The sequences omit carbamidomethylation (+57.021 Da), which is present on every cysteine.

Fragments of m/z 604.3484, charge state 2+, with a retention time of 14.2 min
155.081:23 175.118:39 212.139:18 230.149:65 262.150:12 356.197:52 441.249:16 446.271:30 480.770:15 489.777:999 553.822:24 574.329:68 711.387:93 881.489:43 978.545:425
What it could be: {"TKPGLHQAISR": 0.99}
Intensity explained: 100%
Backbone bonds with an ion: 8 of 10
Observed mass: 1206.682 Da
Order not fixed by the main ion series: G4-L5, A8-I9
Peak identities: 175.12 y1, 262.15 y2, 446.27 y4, 574.33 y5, 711.39 y6, 356.20 y6 2+, 881.49 y8, 441.25 y8 2+, 978.55 y9, 489.78 y9 2+, 553.82 y10 2+, 230.15 b2, 480.77 y9-H2O 2+, 212.14 b2-H2O, 155.08 PG internal

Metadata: Cleaved with trypsin. Run on Q Exactive.